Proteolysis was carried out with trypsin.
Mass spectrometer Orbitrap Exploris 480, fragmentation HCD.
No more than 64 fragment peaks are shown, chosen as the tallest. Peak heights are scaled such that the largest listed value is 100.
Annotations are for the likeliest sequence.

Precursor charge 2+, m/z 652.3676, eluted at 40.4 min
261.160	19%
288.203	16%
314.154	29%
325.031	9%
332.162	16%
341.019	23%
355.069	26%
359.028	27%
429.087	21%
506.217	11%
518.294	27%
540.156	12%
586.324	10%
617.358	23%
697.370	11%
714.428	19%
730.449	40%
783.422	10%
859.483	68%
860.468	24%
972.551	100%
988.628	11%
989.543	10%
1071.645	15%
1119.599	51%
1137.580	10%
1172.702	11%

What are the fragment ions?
{"y2": 288.203, "b3-H2O": 314.154, "b3": 332.162, "y4": 518.294, "y5": 617.358, "y6": 730.449, "y7": 859.483, "y9": 1071.645, "y10": 1172.702}

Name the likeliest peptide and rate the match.
1. MTVLELVTELR (prob. 0.99)

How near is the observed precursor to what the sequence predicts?
Computed m/z 652.3681, giving -0.8 ppm error.

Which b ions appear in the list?
b3.

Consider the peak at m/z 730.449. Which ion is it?
That peak, m/z 730.449, is y6: the last 6 residues (LVTELR), charge 1+.

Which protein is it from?
Non-ribosomal peptide synthase (MXAN_4596, Q1D3K9), residues 1 to 11.